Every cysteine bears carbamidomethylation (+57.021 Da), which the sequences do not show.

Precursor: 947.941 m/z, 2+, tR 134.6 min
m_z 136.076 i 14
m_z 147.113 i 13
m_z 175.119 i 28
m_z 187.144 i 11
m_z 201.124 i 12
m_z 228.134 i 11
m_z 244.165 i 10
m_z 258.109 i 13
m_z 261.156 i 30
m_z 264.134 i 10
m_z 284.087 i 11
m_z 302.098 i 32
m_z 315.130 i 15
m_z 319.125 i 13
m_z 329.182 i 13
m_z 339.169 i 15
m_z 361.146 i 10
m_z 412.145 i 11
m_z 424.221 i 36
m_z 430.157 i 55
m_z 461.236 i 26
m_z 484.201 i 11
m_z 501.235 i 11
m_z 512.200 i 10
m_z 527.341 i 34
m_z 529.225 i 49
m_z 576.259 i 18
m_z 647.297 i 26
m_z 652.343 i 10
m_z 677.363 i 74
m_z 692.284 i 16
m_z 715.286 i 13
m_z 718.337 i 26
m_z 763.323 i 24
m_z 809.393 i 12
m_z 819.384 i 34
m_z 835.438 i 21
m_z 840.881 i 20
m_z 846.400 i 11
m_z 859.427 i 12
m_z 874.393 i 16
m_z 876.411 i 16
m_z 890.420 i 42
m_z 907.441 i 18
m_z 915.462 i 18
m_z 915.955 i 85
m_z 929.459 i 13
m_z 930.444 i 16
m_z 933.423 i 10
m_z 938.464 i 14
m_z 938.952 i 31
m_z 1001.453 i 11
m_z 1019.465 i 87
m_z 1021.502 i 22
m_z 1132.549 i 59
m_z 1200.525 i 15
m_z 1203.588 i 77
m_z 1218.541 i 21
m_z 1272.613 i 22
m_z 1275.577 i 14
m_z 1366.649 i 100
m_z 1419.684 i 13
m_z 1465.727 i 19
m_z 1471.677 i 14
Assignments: {"147.11": "y1 +K", "461.24": "y4 +GEQ", "576.26": "y5 +D", "647.30": "y6 +A", "718.34": "y7 +A", "819.38": "y8 +T", "890.42": "y9 +A", "1019.47": "y10 +E", "1132.55": "y11 +I", "1203.59": "y12 +A", "1366.65": "y13 +Y", "1465.73": "y14 +V", "302.10": "b3 +DGE", "430.16": "b4 +Q", "529.23": "b5 +V", "692.28": "b6 +Y", "763.32": "b7 +A", "876.41": "b8 +I", "1001.45": "y10-18", "501.24": "y10-18(2+)", "284.09": "b3-18", "412.15": "b4-18", "512.20": "b5-17", "228.13": "int. QV", "258.11": "int. EQ", "315.13": "int. GEQ", "136.08": "imm(Y)"}
Assignment: DGEQVYAIEATAADGEQK - 99%
Modified residues: none
Calculated mass: 1893.8592 Da
Cleavages seen: 13 of 17
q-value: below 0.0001
Observed mass: 1893.867 Da

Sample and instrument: Conditions of this sample: organism: Synechococcus; treatment: cyanophage infection. The digest was prepared with trypsin. MS instrument: Q Exactive | fragmentation: HCD.